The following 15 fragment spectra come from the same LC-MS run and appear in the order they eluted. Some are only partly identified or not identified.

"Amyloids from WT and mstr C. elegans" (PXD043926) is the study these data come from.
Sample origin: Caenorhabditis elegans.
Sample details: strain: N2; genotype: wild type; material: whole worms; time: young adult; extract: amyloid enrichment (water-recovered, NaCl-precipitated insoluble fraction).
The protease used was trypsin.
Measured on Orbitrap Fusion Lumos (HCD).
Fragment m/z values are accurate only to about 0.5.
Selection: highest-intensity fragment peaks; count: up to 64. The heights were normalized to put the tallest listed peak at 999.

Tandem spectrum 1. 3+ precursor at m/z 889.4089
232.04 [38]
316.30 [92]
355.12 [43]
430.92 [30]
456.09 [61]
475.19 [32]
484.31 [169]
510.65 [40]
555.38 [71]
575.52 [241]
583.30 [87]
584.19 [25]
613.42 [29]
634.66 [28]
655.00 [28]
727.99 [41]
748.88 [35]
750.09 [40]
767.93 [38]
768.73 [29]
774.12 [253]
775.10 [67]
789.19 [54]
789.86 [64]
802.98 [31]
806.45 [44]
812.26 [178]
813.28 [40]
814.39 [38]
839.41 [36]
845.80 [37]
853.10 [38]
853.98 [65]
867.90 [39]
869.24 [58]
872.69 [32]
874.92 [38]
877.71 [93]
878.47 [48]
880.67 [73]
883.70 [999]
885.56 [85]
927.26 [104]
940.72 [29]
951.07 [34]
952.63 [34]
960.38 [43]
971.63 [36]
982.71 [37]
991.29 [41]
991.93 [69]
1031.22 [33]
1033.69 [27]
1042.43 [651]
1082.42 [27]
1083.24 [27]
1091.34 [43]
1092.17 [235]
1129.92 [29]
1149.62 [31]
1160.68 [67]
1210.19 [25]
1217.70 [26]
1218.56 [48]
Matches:
1. C[+57.0215]ADHVTEFKSILDEC[+57.0215]NDRVNSR isolated at M+1 (confident, 98%)
Ions assigned:
| m/z | ion |
|---|---|
| 232.04 | b2 |
| 316.30 | y5++ |
| 475.19 | y4 |
| 484.31 | b4 |
| 575.52 | y9++ |
| 583.30 | b5 |
| 584.19 | b5 isotope |
| 613.42 | y5-H2O |
| 774.12 | y19+++ |
| 812.26 | y20+++ |
| 927.26 | y15++ |
| 1042.43 | y17++ |
| 1149.62 | y9 |
| 1217.70 | y20++ |

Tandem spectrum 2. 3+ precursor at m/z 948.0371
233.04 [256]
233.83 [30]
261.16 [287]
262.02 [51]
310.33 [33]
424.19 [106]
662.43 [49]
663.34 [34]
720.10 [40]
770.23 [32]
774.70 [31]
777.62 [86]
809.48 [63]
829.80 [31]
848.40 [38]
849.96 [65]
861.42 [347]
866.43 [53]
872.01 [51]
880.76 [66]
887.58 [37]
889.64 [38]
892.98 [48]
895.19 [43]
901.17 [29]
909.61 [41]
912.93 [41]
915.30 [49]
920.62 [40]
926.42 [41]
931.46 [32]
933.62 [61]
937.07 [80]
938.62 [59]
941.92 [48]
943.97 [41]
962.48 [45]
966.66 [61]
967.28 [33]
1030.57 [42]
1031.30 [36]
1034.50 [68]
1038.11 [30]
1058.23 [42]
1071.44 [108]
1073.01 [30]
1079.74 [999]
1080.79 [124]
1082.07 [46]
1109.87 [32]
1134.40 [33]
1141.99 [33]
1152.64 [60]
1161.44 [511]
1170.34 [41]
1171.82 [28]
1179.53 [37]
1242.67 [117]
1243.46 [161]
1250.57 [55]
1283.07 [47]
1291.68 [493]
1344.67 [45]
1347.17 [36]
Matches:
1. MEPYYPEFRAC[+57.0215]C[+57.0215]C[+57.0215]DNADNC[+57.0215]NVR isolated at M+1 (probable, 95%)
Ions assigned:
| m/z | ion |
|---|---|
| 233.04 | a2 |
| 261.16 | b2 |
| 662.43 | y5 |
| 777.62 | y6 |
| 848.40 | y7 |
| 861.42 | y20+++ |
| 892.98 | y14++ |
| 962.48 | y8 |
| 966.66 | y15++ |
| 1079.74 | y17++ |
| 1161.44 | y18++ |
| 1242.67 | y19++ |

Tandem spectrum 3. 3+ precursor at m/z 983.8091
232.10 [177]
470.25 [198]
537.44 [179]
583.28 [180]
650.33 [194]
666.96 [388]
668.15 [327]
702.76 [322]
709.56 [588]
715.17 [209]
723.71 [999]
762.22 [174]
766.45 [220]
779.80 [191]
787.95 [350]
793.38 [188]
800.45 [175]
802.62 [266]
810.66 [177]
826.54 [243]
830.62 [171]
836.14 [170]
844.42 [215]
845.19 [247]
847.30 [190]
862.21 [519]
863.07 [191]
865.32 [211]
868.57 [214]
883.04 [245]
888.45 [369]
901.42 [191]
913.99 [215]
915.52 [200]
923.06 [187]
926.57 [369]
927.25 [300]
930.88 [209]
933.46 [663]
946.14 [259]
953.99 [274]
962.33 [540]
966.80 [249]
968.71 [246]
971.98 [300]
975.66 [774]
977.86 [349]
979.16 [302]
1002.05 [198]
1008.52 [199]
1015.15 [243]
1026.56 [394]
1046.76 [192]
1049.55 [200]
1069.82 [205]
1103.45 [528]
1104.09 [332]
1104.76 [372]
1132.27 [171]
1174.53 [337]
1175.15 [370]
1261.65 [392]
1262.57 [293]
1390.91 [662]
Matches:
1. RGQQLKDSC[+57.0215]MQILESAGLAQDC[+57.0215]VQGR isolated at M+1 (confident, 99%)
Ions assigned:
| m/z | ion |
|---|---|
| 232.10 | y2 |
| 470.25 | b4 |
| 537.44 | b9++ |
| 583.28 | b5 |
| 666.96 | b11++ |
| 723.71 | b12++ |
| 779.80 | b13++ |
| 826.54 | b7 |
| 844.42 | b14++ or y7-H2O |
| 862.21 | y7 |
| 863.07 | y7 isotope |
| 933.46 | y8 |
| 977.86 | precursor-H2O+++ |
| 1008.52 | b18++ |
| 1103.45 | y10 |
| 1174.53 | y11 |
| 1261.65 | y12 |
| 1262.57 | y12 isotope |

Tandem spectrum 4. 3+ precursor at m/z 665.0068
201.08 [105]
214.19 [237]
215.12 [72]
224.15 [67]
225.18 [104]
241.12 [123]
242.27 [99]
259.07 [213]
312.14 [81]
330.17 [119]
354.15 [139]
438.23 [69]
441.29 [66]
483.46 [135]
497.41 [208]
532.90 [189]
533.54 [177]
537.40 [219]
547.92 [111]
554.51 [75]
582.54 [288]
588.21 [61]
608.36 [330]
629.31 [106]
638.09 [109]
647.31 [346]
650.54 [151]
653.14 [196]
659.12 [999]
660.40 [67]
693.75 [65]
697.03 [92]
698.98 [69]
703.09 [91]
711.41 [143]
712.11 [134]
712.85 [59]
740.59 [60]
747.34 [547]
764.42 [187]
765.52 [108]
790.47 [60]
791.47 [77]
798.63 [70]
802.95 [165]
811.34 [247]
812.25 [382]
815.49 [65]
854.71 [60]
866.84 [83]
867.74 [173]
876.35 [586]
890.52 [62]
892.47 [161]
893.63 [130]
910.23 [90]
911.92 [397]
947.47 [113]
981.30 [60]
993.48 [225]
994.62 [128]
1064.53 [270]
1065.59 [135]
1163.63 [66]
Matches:
1. QIEEAEEVATQNLSKFR isolated at M+1 (confident, 99%)
Ions assigned:
| m/z | ion |
|---|---|
| 214.19 | a2 |
| 224.15 | b2-H2O |
| 354.15 | b3-NH3 |
| 497.41 | y8++ |
| 532.90 | y9++ |
| 537.40 | y4 |
| 582.54 | y10++ |
| 647.31 | y11++ |
| 711.41 | y12++ |
| 747.34 | y13++ |
| 764.42 | y6 |
| 765.52 | y6 isotope |
| 811.34 | b7-H2O or y14++ |
| 812.25 | b7-NH3 |
| 876.35 | y15++ |
| 892.47 | y7 |
| 993.48 | y8 |
| 994.62 | y8 isotope |
| 1064.53 | y9 |
| 1065.59 | y9 isotope |
| 1163.63 | y10 |

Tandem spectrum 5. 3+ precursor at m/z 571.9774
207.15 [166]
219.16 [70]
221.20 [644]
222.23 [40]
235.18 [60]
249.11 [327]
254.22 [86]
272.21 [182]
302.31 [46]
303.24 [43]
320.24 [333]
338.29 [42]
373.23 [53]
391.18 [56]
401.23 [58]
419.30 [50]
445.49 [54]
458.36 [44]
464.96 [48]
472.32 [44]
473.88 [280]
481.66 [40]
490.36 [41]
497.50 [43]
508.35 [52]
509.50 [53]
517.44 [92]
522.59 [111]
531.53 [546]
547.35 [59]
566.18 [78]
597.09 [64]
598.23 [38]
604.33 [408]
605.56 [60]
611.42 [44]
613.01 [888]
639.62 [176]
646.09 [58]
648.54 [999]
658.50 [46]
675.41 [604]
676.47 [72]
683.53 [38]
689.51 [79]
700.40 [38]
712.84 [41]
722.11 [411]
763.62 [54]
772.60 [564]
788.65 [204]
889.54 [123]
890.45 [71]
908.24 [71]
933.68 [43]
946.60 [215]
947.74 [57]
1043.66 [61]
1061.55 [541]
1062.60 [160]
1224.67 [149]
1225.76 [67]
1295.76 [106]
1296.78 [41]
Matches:
1. AVTFAYN[+0.9840]GTIASTLRK (confident, 99%)
Ions assigned:
| m/z | ion |
|---|---|
| 254.22 | b3-H2O |
| 272.21 | b3 |
| 338.29 | y6++ |
| 401.23 | b4-H2O |
| 419.30 | b4 |
| 445.49 | y8++ |
| 472.32 | b5-H2O |
| 473.88 | y9++ |
| 490.36 | b5 |
| 517.44 | y4 |
| 522.59 | y10-H2O++ |
| 531.53 | y10++ |
| 604.33 | y5 |
| 613.01 | y11++ |
| 639.62 | y12-H2O++ |
| 648.54 | y12++ |
| 658.50 | y6-NH3 |
| 675.41 | y6 |
| 676.47 | y6 isotope |
| 722.11 | y13++ |
| 772.60 | y14++ |
| 788.65 | y7 |
| 889.54 | y8 |
| 890.45 | y8 isotope |
| 946.60 | y9 |
| 947.74 | y9 isotope |
| 1061.55 | y10 |
| 1062.60 | y10 isotope |
| 1224.67 | y11 |
| 1225.76 | y11 isotope |
| 1295.76 | y12 |
| 1296.78 | y12 isotope |

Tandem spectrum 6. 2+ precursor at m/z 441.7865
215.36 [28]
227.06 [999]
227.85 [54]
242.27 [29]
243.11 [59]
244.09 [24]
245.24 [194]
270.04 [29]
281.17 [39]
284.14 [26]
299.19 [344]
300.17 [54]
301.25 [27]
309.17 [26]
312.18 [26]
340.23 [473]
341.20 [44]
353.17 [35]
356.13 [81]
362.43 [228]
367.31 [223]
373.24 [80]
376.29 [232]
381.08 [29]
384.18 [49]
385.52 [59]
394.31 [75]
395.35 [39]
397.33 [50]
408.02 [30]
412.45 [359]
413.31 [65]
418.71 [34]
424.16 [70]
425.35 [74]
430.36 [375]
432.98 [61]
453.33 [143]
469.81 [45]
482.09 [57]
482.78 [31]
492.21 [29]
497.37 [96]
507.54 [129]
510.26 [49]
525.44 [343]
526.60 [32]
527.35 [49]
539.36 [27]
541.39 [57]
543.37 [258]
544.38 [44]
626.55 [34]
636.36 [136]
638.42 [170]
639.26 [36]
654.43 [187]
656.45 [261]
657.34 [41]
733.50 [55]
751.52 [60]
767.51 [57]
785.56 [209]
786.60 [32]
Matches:
1. PEIIGKLL (confident, 99%)
Ions assigned:
| m/z | ion |
|---|---|
| 227.06 | b2 |
| 245.24 | y2 |
| 312.18 | a3 |
| 340.23 | b3 |
| 373.24 | y3 |
| 376.29 | b7++ |
| 425.35 | a4 |
| 430.36 | y4 |
| 453.33 | b4 |
| 510.26 | b5 |
| 543.37 | y5 |
| 544.38 | y5 isotope |
| 638.42 | b6 |
| 639.26 | b6 isotope |
| 656.45 | y6 |
| 657.34 | y6 isotope |
| 733.50 | b7-H2O |
| 751.52 | b7 |
| 767.51 | y7-H2O |
| 785.56 | y7 |
| 786.60 | y7 isotope |

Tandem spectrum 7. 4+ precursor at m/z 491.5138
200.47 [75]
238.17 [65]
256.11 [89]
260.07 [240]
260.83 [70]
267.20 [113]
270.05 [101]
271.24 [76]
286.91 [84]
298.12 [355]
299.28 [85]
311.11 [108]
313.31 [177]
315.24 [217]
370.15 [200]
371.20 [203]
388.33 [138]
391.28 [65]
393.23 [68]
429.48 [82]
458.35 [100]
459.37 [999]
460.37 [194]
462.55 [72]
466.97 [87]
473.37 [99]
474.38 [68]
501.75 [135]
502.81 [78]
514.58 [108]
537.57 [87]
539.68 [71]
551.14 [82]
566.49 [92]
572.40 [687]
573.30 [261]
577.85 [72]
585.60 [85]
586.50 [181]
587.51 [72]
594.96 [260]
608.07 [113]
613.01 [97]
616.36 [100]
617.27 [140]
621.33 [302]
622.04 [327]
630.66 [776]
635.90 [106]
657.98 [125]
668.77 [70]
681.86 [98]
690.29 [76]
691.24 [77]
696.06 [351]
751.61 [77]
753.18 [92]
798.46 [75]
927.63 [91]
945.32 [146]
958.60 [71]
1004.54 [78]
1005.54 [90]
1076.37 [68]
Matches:
1. WKFYLEHPSAMLAQLK isolated at M+1 (confident, 99%)
Ions assigned:
| m/z | ion |
|---|---|
| 286.91 | y5++ |
| 298.12 | b2-NH3 |
| 313.31 | b4++ |
| 315.24 | b2 |
| 388.33 | y3 |
| 459.37 | y4 |
| 460.37 | y4 isotope |
| 572.40 | y5 |
| 573.30 | y5 isotope |
| 594.96 | b9++ |
| 613.01 | y11++ |
| 621.33 | b10-H2O++ |
| 630.66 | b10++ |
| 696.06 | b11++ |
| 958.60 | y9 |
| 1004.54 | b7 |

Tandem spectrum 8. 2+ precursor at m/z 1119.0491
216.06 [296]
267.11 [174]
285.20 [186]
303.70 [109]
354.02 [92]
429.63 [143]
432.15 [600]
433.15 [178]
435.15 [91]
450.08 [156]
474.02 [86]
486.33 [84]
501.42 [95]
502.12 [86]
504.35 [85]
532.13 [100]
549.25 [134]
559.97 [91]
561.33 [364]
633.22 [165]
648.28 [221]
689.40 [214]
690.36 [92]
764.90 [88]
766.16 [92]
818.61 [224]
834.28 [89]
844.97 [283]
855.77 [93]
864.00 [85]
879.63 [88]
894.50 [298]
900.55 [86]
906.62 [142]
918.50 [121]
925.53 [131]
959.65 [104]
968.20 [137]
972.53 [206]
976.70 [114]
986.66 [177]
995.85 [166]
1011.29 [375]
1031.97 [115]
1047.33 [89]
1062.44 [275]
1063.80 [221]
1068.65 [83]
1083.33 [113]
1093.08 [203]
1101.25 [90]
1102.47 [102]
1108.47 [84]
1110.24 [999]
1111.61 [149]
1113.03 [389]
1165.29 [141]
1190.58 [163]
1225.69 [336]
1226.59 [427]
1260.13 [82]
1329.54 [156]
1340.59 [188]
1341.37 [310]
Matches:
1. NTSFVSFLDYSSAKQ[+0.9840]GELSR (likely, 65%)
2. NTSFVSFLDYSSAKQGELSR isolated at M+1 (unlikely, 25%)
Ions assigned, taking the likeliest candidate:
| m/z | ion |
|---|---|
| 216.06 | b2 |
| 285.20 | b3-H2O |
| 432.15 | b4-H2O |
| 450.08 | b4 |
| 486.33 | y4-H2O |
| 504.35 | y4 |
| 532.13 | b5-NH3 or y10++ |
| 549.25 | b5 |
| 561.33 | y5 |
| 818.61 | y7 |
| 844.97 | y15++ |
| 894.50 | y16++ |
| 968.20 | y17++ |
| 976.70 | y9 |
| 1011.29 | b9 |
| 1110.24 | precursor-H2O++ |
| 1226.59 | y11 |
| 1341.37 | y12 |

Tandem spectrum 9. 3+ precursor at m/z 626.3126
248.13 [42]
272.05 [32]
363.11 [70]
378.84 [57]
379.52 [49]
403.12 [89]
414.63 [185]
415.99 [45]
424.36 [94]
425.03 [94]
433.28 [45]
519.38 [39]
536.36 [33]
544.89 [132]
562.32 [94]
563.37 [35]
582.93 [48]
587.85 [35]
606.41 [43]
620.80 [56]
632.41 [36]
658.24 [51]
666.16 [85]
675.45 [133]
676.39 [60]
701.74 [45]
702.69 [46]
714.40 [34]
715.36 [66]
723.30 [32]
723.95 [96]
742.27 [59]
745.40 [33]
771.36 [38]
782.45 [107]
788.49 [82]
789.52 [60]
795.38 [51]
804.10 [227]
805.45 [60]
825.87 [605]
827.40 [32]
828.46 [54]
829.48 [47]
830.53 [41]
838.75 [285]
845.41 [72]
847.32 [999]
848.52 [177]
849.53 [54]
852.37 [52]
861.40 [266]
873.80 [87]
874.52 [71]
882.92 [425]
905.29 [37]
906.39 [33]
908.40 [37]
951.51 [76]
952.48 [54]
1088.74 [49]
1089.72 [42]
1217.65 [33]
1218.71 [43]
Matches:
1. LASC[+57.0215]DIEHYLLEK[+43.0058]SR (likely, 75%)
Ions assigned:
| m/z | ion |
|---|---|
| 433.28 | y3 |
| 544.89 | y8++ |
| 562.32 | y4 |
| 563.37 | y4 isotope |
| 666.16 | y10++ |
| 675.45 | y5 |
| 676.39 | y5 isotope |
| 788.49 | y6 |
| 847.32 | y13++ |
| 882.92 | y14++ |
| 908.40 | b8-H2O |
| 951.51 | y7 |
| 952.48 | y7 isotope |
| 1088.74 | y8 |
| 1089.72 | y8 isotope |
| 1217.65 | y9 |

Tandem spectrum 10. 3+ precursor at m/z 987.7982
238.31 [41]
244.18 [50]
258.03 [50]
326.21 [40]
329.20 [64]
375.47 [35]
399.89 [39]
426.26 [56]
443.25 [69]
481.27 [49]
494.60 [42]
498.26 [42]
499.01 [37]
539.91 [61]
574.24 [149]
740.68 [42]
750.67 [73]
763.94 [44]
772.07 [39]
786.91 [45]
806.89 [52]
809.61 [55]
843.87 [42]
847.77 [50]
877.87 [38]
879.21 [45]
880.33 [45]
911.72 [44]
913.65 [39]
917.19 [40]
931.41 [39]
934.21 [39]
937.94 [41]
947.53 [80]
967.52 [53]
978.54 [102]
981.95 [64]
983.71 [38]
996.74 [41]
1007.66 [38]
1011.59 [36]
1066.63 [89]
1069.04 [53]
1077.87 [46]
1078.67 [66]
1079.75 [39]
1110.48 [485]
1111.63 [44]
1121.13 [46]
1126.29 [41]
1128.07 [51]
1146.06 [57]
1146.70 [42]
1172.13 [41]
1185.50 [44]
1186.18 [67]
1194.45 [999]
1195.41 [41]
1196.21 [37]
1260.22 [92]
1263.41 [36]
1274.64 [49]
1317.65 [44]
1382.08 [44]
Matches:
1. AQENMPAPEVFEGINQQVVEDAC[+57.0215]KEK isolated at M+1 (probable, 85%)
Ions assigned:
| m/z | ion |
|---|---|
| 329.20 | b3 |
| 426.26 | b4-NH3 |
| 443.25 | b4 |
| 574.24 | b5 |
| 809.61 | y14++ |
| 947.53 | y16++ |
| 978.54 | y8 |
| 1110.48 | y19++ |
| 1194.45 | y21++ |

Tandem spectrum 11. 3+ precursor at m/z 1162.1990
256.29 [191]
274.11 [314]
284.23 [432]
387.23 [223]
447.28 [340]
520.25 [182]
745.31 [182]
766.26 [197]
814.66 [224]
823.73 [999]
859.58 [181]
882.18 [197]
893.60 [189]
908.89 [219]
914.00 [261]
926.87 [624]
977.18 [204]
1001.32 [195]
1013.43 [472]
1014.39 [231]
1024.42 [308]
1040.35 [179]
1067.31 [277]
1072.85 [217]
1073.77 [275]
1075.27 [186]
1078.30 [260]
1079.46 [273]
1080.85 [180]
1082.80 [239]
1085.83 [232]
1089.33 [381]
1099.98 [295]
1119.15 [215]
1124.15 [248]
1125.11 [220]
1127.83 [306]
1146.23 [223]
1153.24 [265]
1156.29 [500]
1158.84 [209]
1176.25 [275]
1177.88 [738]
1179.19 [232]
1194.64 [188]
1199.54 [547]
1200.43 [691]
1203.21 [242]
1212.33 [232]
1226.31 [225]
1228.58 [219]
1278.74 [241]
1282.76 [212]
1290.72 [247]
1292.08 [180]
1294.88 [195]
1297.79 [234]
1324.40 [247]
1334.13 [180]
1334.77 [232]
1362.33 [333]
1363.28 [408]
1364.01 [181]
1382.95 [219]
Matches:
1. SLSSYMYSNKYLGTTAAPWYWSC[+57.0215]YGNSGLR isolated at M+1 (probable, 90%)
Ions assigned:
| m/z | ion |
|---|---|
| 520.25 | b5-H2O |
| 766.26 | y7 |
| 823.73 | y13++ |
| 1013.43 | y9 |
| 1014.39 | y9 isotope |
| 1024.42 | y18++ |
| 1080.85 | y19++ |
| 1156.29 | precursor-H2O+++ |
| 1199.54 | y10 |
| 1226.31 | y21++ |
| 1324.40 | b11 |
| 1362.33 | y11 |

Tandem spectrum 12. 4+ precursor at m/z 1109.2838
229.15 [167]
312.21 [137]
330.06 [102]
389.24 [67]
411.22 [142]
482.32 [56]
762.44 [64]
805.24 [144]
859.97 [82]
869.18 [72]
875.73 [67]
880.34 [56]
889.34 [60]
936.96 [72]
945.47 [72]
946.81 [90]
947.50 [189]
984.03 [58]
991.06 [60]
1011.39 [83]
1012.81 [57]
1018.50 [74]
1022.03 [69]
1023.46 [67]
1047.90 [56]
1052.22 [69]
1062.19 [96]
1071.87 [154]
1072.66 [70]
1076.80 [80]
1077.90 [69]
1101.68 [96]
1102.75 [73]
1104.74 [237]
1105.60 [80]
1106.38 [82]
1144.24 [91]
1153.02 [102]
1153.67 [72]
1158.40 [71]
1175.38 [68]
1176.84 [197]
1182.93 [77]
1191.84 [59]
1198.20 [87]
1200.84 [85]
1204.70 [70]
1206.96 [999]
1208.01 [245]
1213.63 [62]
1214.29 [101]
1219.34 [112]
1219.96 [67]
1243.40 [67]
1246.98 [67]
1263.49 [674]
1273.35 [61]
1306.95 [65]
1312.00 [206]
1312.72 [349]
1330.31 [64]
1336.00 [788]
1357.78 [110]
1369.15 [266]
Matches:
1. NNTVAFMQAQDQRSQGMIPYQMGVNFLESQAGKTGFGQPR isolated at M+2 (probable, 85%)
Ions assigned:
| m/z | ion |
|---|---|
| 229.15 | b2 |
| 312.21 | b3-H2O |
| 330.06 | b3 |
| 411.22 | b4-H2O |
| 482.32 | b5-H2O |
| 762.44 | y7 |
| 869.18 | y16++ |
| 947.50 | y9 |
| 1011.39 | b18++ |
| 1018.50 | y10 |
| 1071.87 | y29+++ |
| 1076.80 | y20++ |
| 1158.40 | y21++ |
| 1206.96 | y22++ |
| 1219.34 | y33+++ |
| 1263.49 | y23++ |
| 1312.00 | y35+++ |

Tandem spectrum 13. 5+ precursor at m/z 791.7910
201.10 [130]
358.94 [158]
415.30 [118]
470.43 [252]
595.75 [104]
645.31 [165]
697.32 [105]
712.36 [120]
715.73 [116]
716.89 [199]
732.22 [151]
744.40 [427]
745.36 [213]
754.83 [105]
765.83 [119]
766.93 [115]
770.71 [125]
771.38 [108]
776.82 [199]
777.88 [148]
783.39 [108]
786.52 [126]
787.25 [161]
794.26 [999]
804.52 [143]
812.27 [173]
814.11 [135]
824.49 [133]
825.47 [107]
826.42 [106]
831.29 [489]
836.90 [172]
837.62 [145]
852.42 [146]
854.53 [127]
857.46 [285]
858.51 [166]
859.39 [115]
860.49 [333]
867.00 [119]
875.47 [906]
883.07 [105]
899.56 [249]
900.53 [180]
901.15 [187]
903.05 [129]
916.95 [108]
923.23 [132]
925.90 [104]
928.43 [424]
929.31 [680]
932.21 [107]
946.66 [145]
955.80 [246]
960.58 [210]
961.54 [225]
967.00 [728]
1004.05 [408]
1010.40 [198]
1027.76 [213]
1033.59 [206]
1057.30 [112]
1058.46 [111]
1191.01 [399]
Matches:
1. EAHFC[+57.0215]VLAENC[+57.0215]DEPQYVKLVETLC[+57.0215]AEHQIPLIK isolated at M+1 (possible, 60%)
2. EAHFC[+57.0215]VLAENC[+57.0215]DEPQYVKLVETLC[+57.0215]AEHQ[+0.9840]IPLIK (unlikely, 25%)
Ions assigned, taking the likeliest candidate:
| m/z | ion |
|---|---|
| 201.10 | b2 |
| 470.43 | y4 |
| 645.31 | b5 |
| 744.40 | b6 |
| 745.36 | b6 isotope |
| 794.26 | y20+++ |
| 836.90 | b14++ or y21+++ |
| 857.46 | b7 |
| 858.51 | b7 isotope |
| 875.47 | y22+++ |
| 901.15 | b15++ |
| 928.43 | b8 |
| 946.66 | y16++ |
| 1033.59 | y26+++ |

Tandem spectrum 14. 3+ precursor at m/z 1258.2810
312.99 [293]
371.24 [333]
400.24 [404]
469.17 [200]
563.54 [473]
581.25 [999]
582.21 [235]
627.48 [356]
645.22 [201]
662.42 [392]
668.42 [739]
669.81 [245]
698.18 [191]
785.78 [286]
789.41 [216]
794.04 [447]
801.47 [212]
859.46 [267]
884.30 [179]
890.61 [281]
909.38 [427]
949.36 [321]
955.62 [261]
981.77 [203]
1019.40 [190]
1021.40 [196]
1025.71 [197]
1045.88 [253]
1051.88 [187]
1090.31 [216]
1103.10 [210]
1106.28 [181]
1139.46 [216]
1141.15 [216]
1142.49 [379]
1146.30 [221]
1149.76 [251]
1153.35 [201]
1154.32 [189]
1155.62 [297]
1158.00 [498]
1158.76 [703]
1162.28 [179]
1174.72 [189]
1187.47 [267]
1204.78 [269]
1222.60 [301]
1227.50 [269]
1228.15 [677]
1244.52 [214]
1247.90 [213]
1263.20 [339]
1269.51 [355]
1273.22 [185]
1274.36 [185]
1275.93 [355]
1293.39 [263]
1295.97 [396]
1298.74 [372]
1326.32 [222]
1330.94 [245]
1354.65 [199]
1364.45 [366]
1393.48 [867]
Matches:
1. IQGTNIKEASIIGFNMVLEKQPLC[+57.0215]VC[+57.0215]C[+57.0215]SPNTSY isolated at M+1 (probable, 90%)
Ions assigned:
| m/z | ion |
|---|---|
| 400.24 | b4 |
| 581.25 | y5 |
| 582.21 | y5 isotope |
| 627.48 | b6 |
| 668.42 | y6 |
| 794.04 | b15++ |
| 859.46 | b16++ |
| 909.38 | b17++ |
| 955.62 | b9 |
| 1155.62 | b11 |
| 1158.00 | b21++ |
| 1263.20 | b23++ |

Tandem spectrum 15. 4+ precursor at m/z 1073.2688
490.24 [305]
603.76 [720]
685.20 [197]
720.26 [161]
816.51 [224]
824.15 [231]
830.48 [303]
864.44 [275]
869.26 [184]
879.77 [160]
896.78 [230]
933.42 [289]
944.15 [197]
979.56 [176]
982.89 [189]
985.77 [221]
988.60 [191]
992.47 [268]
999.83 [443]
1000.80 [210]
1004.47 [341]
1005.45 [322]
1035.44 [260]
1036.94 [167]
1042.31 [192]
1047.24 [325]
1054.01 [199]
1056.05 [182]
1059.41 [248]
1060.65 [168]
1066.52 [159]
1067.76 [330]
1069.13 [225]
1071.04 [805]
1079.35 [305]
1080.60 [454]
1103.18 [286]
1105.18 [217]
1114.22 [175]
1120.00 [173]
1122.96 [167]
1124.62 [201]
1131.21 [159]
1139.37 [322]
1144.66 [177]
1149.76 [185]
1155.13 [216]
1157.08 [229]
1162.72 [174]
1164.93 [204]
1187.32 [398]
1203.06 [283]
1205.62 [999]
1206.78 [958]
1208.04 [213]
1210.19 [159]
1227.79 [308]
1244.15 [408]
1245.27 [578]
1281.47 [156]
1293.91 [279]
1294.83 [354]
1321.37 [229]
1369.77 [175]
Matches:
1. N[+0.9840]GVPLAHGSKYAIQQDFGIC[+57.0215]TLDVAYTYPEDEGVYQLR isolated at M+1 (possible, 40%)
Ions assigned:
| m/z | ion |
|---|---|
| 490.24 | y8++ |
| 720.26 | b20+++ |
| 864.44 | y7 |
| 979.56 | y8 |
| 999.83 | b19++ |
| 1066.52 | y18++ |
| 1079.35 | b20++ |
| 1203.06 | y20++ |
| 1205.62 | y10 |
| 1206.78 | y10 isotope |
| 1244.15 | b23++ |
| 1293.91 | b24++ |